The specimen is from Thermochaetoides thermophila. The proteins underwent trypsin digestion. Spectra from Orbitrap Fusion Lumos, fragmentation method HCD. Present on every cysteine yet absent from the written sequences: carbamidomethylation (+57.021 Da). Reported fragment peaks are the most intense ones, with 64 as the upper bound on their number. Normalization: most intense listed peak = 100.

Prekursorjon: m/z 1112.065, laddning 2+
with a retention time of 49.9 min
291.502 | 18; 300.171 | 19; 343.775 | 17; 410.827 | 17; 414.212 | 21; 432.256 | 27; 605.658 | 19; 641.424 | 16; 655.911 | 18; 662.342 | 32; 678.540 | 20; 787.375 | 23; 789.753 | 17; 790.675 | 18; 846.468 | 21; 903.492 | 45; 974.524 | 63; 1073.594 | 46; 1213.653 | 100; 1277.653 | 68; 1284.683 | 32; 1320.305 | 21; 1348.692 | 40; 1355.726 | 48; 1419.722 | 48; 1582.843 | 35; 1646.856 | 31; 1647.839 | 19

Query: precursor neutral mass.
2222.115 Da, where the mass equals 2 times (m/z − 1.00728).

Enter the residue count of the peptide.
It contains 22 residues.

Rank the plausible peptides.
LWNYGGLAAGM(ox)VAGALTEGLSR, 99%

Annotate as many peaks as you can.
432.256,y_4
662.342,y_6
846.468,y_8
903.492,y_9
974.524,y_10
1073.594,y_11
1277.653,y_13
1348.692,y_14
1419.722,y_15
1646.856,y_18
300.171,b_2
414.212,b_3
1213.653,y_13-CH4SO
1284.683,y_14-CH4SO
1355.726,y_15-CH4SO
787.375,b_7-NH3

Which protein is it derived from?
ABC1 atypical kinase-like domain-containing protein (CTHT_0067700, G0SGV4, Chaetomium thermophilum), residues 398 to 419.

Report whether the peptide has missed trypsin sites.
No missed sites.

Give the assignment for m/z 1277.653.
The peak at m/z 1277.653 belongs to y_13, i.e. the last 13 residues (GMVAGALTEGLSR), charge 1+.